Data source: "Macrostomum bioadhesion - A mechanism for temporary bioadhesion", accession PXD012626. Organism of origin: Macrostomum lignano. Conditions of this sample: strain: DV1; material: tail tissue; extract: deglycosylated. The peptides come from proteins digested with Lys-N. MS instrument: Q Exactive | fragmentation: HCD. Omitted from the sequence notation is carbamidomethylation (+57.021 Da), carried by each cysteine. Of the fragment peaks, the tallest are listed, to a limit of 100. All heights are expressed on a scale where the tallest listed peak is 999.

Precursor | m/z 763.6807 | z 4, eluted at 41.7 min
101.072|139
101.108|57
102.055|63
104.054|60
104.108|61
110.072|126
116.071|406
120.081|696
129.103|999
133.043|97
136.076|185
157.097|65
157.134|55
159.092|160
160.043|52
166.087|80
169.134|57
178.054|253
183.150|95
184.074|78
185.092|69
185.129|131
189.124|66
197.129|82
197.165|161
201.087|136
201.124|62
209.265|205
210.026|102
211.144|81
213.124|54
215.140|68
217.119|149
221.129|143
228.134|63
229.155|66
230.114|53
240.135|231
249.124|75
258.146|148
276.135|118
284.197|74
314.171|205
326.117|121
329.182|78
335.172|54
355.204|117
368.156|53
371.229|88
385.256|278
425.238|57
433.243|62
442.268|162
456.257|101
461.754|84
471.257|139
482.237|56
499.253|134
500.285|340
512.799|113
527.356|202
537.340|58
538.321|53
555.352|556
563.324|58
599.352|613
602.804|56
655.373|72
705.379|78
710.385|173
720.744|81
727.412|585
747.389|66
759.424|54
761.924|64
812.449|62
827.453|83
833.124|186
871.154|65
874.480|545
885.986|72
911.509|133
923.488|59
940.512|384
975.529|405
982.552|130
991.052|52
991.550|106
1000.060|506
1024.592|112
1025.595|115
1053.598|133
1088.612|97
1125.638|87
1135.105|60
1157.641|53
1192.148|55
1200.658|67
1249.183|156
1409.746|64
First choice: KEALLPSGSGLPVKRGGSTQLTFQVDRLP (0.99)
Elemental formula: C135H227N39O41 | Calculated monoisotopic mass: 3050.6877 Da | Bond coverage: 16 of 28 | Measured neutral mass: 3050.694 Da | Order taken from the database: K1-E2, S7-G10, P12-Q20
Peak labels: 101.072 -> Imm-Q | 101.108 -> a1 | 102.055 -> Imm-E | 116.071 -> y1 | 120.081 -> Imm-F | 157.097 -> int(PS-CO) | 157.134 -> int(AL-CO) | 169.134 -> int(PV-CO) | 185.092 -> int(PS) | 185.129 -> int(AL) | 197.129 -> int(PV) | 201.087 -> int(EA) | 211.144 -> y2-H2O | 213.124 -> b4-NH3²⁺ | 215.140 -> int(LT) | 221.129 -> int(TF-CO) | 228.134 -> int(QV) | 229.155 -> y2 | 230.114 -> int(TQ) | 240.135 -> b2-H2O | 249.124 -> int(TF) | 258.146 -> b2 | 276.135 -> int(FQ) | 314.171 -> int(EAL) | 329.182 -> b3 | 355.204 -> y6-H2O²⁺ | 385.256 -> y3 | 425.238 -> b4-NH3 | 433.243 -> b9-H2O²⁺ | 442.268 -> b4 | 461.754 -> b10-H2O²⁺ | 499.253 -> int(PSGSGL) | 500.285 -> y4 | 527.356 -> a5 | 537.340 -> b5-H2O | 538.321 -> b5-NH3 | 555.352 -> b5 | 599.352 -> y5 | 655.373 -> b20³⁺ | 710.385 -> y6-NH3 | 727.412 -> y6 | 759.424 -> p-NH3⁴⁺ | 833.124 -> y24³⁺ | 874.480 -> y7 | 923.488 -> b10-NH3 | 940.512 -> b10 | 975.529 -> y8 | 982.552 -> b20²⁺ | 991.052 -> y18-H2O²⁺ | 991.550 -> y18-NH3²⁺ | 1000.060 -> y18²⁺ | 1025.595 -> a11 | 1053.598 -> b11 | 1088.612 -> y9 | 1192.148 -> y23-NH3²⁺ | 1200.658 -> y23²⁺ | 1249.183 -> y24²⁺